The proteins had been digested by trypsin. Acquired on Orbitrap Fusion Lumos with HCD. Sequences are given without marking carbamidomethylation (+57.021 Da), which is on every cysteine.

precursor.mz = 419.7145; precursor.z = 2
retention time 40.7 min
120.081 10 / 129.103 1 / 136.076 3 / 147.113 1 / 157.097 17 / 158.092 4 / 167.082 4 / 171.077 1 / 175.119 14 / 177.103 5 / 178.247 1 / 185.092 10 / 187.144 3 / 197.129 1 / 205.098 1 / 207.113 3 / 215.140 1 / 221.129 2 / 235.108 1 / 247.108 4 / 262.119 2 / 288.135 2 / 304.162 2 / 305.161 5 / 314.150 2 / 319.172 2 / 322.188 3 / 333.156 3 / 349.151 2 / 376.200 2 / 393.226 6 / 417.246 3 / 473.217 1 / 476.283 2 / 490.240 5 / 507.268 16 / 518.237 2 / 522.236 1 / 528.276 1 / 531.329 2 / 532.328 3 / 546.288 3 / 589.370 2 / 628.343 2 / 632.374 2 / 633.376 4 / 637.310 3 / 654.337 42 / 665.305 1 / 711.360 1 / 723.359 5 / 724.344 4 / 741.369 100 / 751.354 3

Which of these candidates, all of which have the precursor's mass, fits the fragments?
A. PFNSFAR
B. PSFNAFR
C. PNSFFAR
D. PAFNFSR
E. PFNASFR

Choice B (PSFNAFR).

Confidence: almost certain, 99%
Fragment annotation: 175.12: y1 +R, 322.19: y2 +F, 393.23: y3 +A, 507.27: y4 +N, 654.34: y5 +F, 741.37: y6 +S, 185.09: b2 +PS, 158.09: y1-NH3, 305.16: y2-NH3, 376.20: y3-NH3, 490.24: y4-NH3, 637.31: y5-NH3, 723.36: y6-H2O, 724.34: y6-NH3, 167.08: b2-H2O, 314.15: b3-H2O, 157.10: a2, 304.16: a3, 207.11: int. SF-CO, 235.11: int. SF, 262.12: int. FN, 333.16: int. FNA, 349.15: int. SFN, 120.08: immonium F